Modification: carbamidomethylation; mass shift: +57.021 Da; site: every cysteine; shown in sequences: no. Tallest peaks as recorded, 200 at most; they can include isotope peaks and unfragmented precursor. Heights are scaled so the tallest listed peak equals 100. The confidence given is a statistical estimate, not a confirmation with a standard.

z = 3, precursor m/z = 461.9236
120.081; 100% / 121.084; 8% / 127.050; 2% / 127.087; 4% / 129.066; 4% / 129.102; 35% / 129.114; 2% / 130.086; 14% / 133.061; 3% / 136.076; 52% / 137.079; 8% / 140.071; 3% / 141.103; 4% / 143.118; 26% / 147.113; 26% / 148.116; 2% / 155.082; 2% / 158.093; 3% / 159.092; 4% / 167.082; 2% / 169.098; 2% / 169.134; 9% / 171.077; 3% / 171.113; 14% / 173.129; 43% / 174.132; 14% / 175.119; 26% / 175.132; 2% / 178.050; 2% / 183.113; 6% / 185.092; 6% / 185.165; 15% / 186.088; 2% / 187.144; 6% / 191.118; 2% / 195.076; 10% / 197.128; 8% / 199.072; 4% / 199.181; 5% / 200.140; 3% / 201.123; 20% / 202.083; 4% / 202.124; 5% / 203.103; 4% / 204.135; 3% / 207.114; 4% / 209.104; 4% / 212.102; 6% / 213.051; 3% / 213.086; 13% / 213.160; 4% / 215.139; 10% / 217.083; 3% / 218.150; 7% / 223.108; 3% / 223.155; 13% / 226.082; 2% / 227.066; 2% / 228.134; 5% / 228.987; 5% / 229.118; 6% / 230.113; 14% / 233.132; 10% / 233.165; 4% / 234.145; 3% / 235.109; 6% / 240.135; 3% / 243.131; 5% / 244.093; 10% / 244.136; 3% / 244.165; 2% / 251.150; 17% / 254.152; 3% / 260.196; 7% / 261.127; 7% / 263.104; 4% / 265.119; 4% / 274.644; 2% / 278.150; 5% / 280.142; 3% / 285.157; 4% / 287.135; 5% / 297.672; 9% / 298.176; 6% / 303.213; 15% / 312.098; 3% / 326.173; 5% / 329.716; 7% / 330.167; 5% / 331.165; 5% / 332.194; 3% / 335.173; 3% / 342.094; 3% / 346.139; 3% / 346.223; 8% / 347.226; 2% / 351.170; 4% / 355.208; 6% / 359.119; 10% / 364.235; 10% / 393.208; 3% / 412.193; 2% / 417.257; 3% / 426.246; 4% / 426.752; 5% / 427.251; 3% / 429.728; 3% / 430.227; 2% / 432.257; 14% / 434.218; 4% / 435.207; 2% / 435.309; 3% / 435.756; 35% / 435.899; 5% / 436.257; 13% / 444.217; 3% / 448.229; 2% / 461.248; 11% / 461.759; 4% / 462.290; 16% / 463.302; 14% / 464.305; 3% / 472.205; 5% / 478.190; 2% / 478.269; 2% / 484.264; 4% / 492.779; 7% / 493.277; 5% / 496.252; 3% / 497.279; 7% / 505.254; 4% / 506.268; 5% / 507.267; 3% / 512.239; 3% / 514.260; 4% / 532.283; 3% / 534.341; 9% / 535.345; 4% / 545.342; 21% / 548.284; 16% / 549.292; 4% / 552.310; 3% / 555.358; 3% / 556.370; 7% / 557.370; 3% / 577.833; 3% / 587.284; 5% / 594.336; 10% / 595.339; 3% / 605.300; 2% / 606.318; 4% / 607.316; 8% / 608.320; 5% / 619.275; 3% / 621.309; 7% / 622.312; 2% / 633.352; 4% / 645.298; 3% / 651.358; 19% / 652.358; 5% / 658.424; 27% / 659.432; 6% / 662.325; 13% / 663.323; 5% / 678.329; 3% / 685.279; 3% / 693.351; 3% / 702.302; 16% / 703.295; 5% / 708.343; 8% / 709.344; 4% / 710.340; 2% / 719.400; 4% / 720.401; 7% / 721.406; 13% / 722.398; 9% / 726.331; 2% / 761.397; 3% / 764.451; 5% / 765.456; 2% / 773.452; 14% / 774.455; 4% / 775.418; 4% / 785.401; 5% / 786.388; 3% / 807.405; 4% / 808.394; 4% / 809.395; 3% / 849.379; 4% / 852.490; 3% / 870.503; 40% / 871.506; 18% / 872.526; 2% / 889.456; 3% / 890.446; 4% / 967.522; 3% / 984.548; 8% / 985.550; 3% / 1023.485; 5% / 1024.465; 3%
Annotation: 175.119: y1 +R, 303.213: y2 +K, 432.257: y3 +E, 545.342: y4 +L, 658.424: y5 +I, 329.716: y5++, 773.452: y6 +D, 870.503: y7 +P, 435.756: y7++, 984.548: y8 +N, 492.779: y8++, 577.833: y10++ +GL, 230.113: b2 +TQ, 287.135: b3 +G, 514.260: b5 +LN, 158.093: y1-NH3, 852.490: y7-H2O, 426.752: y7-H2O++, 967.522: y8-NH3, 484.264: y8-NH3++, 633.352: y11-NH3++, 212.102: b2-H2O, 213.086: b2-NH3, 496.252: b5-H2O, 285.157: int GLN, 326.173: int PDI, 129.114: immonium R, 427.251: y7-H2O++ iso1, 436.257: y7++ iso1, 493.277: y8++ iso1, 659.432: y5 iso1, 774.455: y6 iso1, 871.506: y7 iso1, 985.550: y8 iso1
Leading candidate: TQGLNPDILEKR (very high, 99%)
Mods: none; Molecular formula: C59H102N18O20; Calculated monoisotopic mass: 1382.7518 Da; Explained intensity: 23%; Backbone bonds with an ion: 10 of 11; Neutral mass: 1382.749 Da

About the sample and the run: The proteins were cleaved with trypsin. MS2 spectra: HCD, acquired on Orbitrap Exploris 480.